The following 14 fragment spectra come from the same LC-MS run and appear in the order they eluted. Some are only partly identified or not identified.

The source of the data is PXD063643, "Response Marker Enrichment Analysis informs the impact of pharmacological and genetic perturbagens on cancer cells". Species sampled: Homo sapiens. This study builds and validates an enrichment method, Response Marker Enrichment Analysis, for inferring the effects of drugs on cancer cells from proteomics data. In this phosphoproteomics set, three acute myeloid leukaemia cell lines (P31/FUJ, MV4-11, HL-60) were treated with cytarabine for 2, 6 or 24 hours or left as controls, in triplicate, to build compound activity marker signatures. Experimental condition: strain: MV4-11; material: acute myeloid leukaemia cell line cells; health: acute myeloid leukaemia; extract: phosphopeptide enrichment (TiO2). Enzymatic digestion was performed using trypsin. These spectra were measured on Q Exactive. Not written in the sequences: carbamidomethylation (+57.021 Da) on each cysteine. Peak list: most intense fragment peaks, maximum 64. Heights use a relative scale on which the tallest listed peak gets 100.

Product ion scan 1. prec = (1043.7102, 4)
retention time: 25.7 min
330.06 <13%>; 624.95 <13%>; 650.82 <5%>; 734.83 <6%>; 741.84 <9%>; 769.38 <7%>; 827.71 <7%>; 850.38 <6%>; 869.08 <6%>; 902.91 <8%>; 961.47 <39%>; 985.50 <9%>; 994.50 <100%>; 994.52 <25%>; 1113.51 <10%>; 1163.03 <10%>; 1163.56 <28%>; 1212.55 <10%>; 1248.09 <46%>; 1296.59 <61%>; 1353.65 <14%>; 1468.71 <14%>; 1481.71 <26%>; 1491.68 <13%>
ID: TQS(+79.97)EESRPQSLQQPATSTTETPAS(+79.97)PAHTTPQTQSTSGR at M+1
How sure: doubtful, 10%
Competing matches: T(+79.97)QSEESRPQSLQQPATSTTETPAS(+79.97)PAHTTPQTQSTSGR at M+1 (doubtful, 10%); TQSEESRPQS(+79.97)LQQPATSTTETPAS(+79.97)PAHTTPQTQSTSGR at M+1 (doubtful, 10%); TQSEES(+79.97)RPQSLQQPATSTTETPAS(+79.97)PAHTTPQTQSTSGR at M+1 (doubtful, 10%); other (tentative, 60%)
Peaks accounted for for the leading candidate: 1296.59 = y25++ | 961.47 = y9 | 1163.56 = y11 | 1481.71 = b13-H3PO4 | 1353.65 = b12-H3PO4 | 1468.71 = y14 | 1212.55 = y23++ | 769.38 = y15-H3PO4++ | 650.82 = y12++

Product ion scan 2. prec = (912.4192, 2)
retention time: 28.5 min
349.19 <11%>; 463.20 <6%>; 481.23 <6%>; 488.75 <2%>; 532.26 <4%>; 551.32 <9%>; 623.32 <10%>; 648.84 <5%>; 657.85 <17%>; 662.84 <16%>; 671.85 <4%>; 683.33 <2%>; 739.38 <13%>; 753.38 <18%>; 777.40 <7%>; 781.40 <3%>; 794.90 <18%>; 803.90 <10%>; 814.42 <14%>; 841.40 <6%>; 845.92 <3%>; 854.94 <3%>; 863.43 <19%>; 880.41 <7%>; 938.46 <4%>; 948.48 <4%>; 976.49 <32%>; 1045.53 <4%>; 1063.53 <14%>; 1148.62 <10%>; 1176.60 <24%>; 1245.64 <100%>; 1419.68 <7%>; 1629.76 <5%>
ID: GHLSRPEAQSLS(+79.97)PYTT
How sure: confident, 99%
Peaks accounted for: 1245.64 = b12-H3PO4 | 976.49 = b9 | 1176.60 = b11 | 863.43 = parent-H3PO4++ | 753.38 = b14-H3PO4++ | 1063.53 = b10 | 803.90 = b15-H3PO4++ | 623.32 = b12-H3PO4++ | 777.40 = b7 | 481.23 = y4 | 1629.76 = y14 | 1045.53 = b10-H2O | 532.26 = b10++ | 671.85 = b13-H3PO4++ | 488.75 = b9++

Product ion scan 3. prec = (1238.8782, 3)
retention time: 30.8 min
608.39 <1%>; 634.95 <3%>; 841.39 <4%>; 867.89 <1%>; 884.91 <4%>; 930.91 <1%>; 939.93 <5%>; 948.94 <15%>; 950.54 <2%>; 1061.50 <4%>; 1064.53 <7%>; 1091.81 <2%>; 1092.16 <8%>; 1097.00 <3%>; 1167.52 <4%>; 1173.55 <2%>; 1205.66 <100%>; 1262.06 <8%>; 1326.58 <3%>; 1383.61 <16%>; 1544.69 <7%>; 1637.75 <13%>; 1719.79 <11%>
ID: RLLGPAPEDDGGHNDHSQPQASQDQDSHTLS(+79.97)PQV at M+1
How sure: leaning, 65%
Competing matches: RLLGPAPEDDGGHNDHSQPQASQDQDS(+79.97)HTLSPQV at M+1 (doubtful, 10%); RLLGPAPEDDGGHNDHSQPQASQDQDSHT(+79.97)LSPQV at M+1 (doubtful, 10%); other (doubtful, 15%)
Peaks accounted for for the leading candidate: 1383.61 = b26++ | 948.94 = b18++ | 1719.79 = y16-H3PO4 | 1262.06 = b24++ | 1064.53 = b10 | 1544.69 = b15 | 939.93 = b18-H2O++ | 1061.50 = b20++ | 841.39 = b16++ | 884.91 = b17++ | 1097.00 = b21++ | 608.39 = b6

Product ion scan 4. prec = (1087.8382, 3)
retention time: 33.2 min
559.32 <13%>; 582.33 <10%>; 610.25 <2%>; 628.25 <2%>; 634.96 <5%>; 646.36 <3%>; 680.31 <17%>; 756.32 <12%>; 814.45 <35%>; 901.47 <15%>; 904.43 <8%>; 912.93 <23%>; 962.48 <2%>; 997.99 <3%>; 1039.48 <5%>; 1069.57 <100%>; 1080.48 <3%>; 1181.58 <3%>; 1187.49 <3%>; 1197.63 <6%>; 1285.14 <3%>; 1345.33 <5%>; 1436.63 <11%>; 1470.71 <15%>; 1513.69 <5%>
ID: KAS(+79.97)VVDPSTESSPAPQEGSEQPASPASPLSSR at M+1
How sure: tentative, 60%
Competing matches: KASVVDPSTESS(+79.97)PAPQEGSEQPASPASPLSSR at M+1 (doubtful, 20%); other (doubtful, 20%)
Peaks accounted for for the leading candidate: 1069.57 = y11 | 814.45 = y8 | 912.93 = y18++ | 680.31 = b6 | 901.47 = y9 | 1470.71 = y15 | 559.32 = y5 | 1436.63 = b14 | 582.33 = b6-H3PO4 | 904.43 = y18-NH3++ | 1197.63 = y12 | 646.36 = y6

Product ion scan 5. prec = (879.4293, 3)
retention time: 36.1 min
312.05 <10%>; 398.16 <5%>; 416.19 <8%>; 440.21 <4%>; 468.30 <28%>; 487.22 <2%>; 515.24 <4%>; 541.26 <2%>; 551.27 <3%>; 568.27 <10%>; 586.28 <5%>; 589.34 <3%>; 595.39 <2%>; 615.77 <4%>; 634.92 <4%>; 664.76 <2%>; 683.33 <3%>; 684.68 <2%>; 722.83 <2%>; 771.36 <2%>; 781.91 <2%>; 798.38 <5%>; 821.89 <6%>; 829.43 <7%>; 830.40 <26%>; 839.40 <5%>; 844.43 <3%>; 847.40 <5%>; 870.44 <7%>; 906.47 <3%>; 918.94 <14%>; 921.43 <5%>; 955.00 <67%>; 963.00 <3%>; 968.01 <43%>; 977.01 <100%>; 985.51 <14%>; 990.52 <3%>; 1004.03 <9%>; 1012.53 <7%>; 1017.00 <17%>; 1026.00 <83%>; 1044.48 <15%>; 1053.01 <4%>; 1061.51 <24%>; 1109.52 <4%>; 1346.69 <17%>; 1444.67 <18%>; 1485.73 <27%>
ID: GTQEVAPPTPLTPTSHTANTS(+79.97)PRPV
How sure: leaning, 80%
Competing matches: GTQEVAPPTPLTPTSHTANT(+79.97)SPRPV (doubtful, 10%); other (doubtful, 10%)
Peaks accounted for for the leading candidate: 977.01 = y19-H3PO4++ | 1026.00 = y19++ | 468.30 = y4 | 1061.51 = y20++ | 1444.67 = y13 | 1346.69 = y13-H3PO4 | 1017.00 = y19-H2O++ | 568.27 = b6-H2O | 416.19 = b4 | 829.43 = y16-H3PO4++ | 1012.53 = y20-H3PO4++ | 586.28 = b6 | 921.43 = y8 | 515.24 = b5 | 1053.01 = y20-NH3++ | 683.33 = b7 | 722.83 = y13++

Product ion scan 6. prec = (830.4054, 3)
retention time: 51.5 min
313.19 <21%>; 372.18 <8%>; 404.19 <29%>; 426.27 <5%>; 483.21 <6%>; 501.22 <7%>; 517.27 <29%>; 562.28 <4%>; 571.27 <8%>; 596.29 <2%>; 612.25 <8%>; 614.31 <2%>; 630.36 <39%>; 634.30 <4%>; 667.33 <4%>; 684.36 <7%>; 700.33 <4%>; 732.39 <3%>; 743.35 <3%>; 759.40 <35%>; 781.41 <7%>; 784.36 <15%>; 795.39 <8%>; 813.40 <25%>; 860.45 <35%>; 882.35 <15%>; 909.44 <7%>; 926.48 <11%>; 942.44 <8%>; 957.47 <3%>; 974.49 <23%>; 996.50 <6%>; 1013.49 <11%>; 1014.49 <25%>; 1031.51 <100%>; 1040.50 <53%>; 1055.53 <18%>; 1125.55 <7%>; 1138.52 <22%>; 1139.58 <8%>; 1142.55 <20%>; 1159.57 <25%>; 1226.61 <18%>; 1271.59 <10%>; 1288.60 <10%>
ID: DNKVAVGELTDEDVKM(+15.99)ITS(+79.97)LSK at M+1
How sure: doubtful, 30%
Competing matches: DNKVAVGELTDEDVKM(+15.99)ITSLS(+79.97)K at M+1 (doubtful, 25%); DNKVAVGELTDEDVKM(+15.99)IT(+79.97)SLSK at M+1 (doubtful, 20%); other (doubtful, 25%)
Peaks accounted for for the leading candidate: 813.40 = b8 | 1142.55 = b11 | 926.48 = b9 | 1271.59 = b12 | 795.39 = b8-H2O | 684.36 = b7 | 667.33 = b7-NH3 | 743.35 = b14++

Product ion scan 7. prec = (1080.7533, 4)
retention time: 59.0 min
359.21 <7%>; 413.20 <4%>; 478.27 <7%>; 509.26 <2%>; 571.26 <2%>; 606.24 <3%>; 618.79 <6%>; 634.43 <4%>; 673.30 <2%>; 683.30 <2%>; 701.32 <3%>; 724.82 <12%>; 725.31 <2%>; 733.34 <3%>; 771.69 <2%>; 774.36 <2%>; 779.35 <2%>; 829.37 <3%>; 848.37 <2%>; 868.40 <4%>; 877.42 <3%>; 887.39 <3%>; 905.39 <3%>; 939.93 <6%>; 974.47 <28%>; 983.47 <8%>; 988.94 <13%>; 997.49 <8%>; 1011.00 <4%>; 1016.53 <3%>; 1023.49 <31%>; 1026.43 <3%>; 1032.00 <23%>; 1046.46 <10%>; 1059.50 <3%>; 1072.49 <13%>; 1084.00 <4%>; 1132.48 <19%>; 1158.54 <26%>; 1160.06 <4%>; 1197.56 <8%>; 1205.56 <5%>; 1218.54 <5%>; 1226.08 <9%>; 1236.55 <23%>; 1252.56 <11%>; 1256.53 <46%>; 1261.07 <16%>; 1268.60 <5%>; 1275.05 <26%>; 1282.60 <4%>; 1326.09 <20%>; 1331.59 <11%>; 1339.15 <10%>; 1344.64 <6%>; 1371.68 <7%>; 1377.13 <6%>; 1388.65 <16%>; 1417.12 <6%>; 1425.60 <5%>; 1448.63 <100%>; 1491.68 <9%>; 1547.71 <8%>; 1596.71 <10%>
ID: unidentified

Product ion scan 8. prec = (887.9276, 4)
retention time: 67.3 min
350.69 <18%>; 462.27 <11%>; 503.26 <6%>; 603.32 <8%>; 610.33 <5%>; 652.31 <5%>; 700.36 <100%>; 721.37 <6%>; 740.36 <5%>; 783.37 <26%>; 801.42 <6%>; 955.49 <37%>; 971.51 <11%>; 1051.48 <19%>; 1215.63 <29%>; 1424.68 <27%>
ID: GAMPPAPVPAGTPAPPGPATM(+15.99)MPDGT(+79.97)LGLTPPTTER at M+1
How sure: doubtful, 35%
Competing matches: GAMPPAPVPAGTPAPPGPATM(+15.99)MPDGTLGLT(+79.97)PPTTER at M+1 (doubtful, 15%); other (tentative, 50%)
Peaks accounted for for the leading candidate: 700.36 = y6 | 1215.63 = b14 | 350.69 = y6++ | 971.51 = y9 | 603.32 = y5 | 801.42 = y7 | 721.37 = b8

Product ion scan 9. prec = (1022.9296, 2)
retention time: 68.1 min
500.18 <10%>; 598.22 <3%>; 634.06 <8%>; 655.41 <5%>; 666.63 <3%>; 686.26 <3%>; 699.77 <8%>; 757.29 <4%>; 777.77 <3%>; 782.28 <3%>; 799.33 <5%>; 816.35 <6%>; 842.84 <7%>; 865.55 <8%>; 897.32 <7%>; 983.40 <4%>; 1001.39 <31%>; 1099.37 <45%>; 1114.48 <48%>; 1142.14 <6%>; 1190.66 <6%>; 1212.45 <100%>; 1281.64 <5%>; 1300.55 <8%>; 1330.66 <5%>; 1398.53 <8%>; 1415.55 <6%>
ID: RGTGQS(+79.97)DDSDIWDDTALI
How sure: tentative, 55%
Competing matches: RGT(+79.97)GQSDDSDIWDDTALI (doubtful, 35%)
Peaks accounted for for the leading candidate: 1212.45 = b11 | 1114.48 = b11-H3PO4 | 1099.37 = b10 | 1001.39 = b10-H3PO4 | 699.77 = b12++ | 1300.55 = b12-H3PO4 | 1398.53 = b12 | 897.32 = b8 | 816.35 = b15-H3PO4++ | 1415.55 = b13-H3PO4 | 799.33 = b8-H3PO4 | 757.29 = b13++ | 598.22 = b11-NH3++ | 782.28 = b7

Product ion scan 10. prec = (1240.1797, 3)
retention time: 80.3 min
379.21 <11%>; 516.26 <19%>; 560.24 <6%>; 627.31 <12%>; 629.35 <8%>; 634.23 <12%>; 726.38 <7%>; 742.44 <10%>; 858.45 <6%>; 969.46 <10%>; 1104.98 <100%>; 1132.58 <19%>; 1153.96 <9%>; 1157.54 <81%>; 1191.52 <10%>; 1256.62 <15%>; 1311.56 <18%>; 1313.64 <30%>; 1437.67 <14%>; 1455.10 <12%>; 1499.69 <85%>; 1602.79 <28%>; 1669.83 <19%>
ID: AFDPYTTSVEEGDPMEFSGS(+79.97)DEDFQDLLHFGR
How sure: doubtful, 30%
Competing matches: AFDPYTTSVEEGDPMEFS(+79.97)GSDEDFQDLLHFGR (doubtful, 25%); other (tentative, 45%)
Peaks accounted for for the leading candidate: 1104.98 = y19-H3PO4++ | 1132.58 = y9 | 516.26 = y4 | 379.21 = y3 | 742.44 = y6 | 1153.96 = y19++ | 629.35 = y5

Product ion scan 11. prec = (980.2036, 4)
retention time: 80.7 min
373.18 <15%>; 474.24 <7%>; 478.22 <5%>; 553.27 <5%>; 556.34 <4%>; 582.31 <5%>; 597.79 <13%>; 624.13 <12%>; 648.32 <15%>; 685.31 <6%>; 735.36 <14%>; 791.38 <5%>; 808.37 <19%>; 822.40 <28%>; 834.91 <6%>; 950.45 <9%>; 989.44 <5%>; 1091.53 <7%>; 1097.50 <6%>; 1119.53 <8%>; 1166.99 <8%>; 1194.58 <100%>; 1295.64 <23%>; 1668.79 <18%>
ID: GQYYGGS(+79.97)LPNVNQIGSGTM(+15.99)DLPFQTPFQSSGLDTSR at M+2
How sure: tentative, 45%
Competing matches: GQYYGGSLPNVNQIGS(+79.97)GTM(+15.99)DLPFQTPFQSSGLDTSR at M+2 (doubtful, 25%); GQYYGGSLPNVNQIGSGT(+79.97)M(+15.99)DLPFQTPFQSSGLDTSR at M+2 (doubtful, 15%); other (doubtful, 15%)
Peaks accounted for for the leading candidate: 1194.58 = y11 | 822.40 = y8 | 1295.64 = y12 | 808.37 = b8-H3PO4 | 648.32 = y6 | 735.36 = y7 | 597.79 = y11++ | 950.45 = y9 | 474.24 = int(PFQT) | 1097.50 = y10 | 478.22 = y4 | 553.27 = int(PNVNQ)

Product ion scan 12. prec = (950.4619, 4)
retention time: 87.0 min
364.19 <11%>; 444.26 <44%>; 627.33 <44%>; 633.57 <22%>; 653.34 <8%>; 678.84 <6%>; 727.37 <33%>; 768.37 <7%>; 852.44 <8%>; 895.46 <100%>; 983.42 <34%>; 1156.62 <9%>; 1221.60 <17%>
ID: APPLPDS(+79.97)PQPLASSPGPWGLEALAGGDLMPAPADPTAR at M+1
How sure: tentative, 55%
Competing matches: other (tentative, 45%)
Peaks accounted for: 895.46 = y9 | 444.26 = y4 | 983.42 = b9 | 727.37 = y7 | 364.19 = y7++ | 768.37 = y16-NH3++

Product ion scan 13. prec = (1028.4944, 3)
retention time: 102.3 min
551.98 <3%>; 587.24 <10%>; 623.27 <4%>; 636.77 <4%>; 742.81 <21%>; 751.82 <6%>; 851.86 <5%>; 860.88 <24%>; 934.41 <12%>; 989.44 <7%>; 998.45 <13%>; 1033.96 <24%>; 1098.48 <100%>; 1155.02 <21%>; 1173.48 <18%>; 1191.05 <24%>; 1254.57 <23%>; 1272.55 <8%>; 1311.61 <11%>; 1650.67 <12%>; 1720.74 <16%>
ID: PEEVHHGEEEVETFAFQAEIAQLMSLI
How sure: fairly confident, 90%
Peaks accounted for: 1098.48 = b19++ | 860.88 = b15++ | 1033.96 = b18++ | 1254.57 = b22++ | 1155.02 = b20++ | 742.81 = b13-H2O++ | 1173.48 = b10 | 1720.74 = b15 | 998.45 = b17++ | 934.41 = b16++ | 587.24 = b10++ | 1272.55 = b11 | 989.44 = b17-H2O++ | 751.82 = b13++ | 636.77 = b11++

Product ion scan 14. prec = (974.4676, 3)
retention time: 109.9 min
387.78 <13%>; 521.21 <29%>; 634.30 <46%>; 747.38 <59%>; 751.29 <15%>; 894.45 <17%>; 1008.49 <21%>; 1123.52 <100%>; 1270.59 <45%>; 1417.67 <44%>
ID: SAIGLELWSMTSDIFFDNFIICADR
How sure: fairly confident, 90%
Peaks accounted for: 1123.52 = y9 | 747.38 = y6 | 634.30 = y5 | 1270.59 = y10 | 521.21 = y4 | 1008.49 = y8 | 894.45 = y7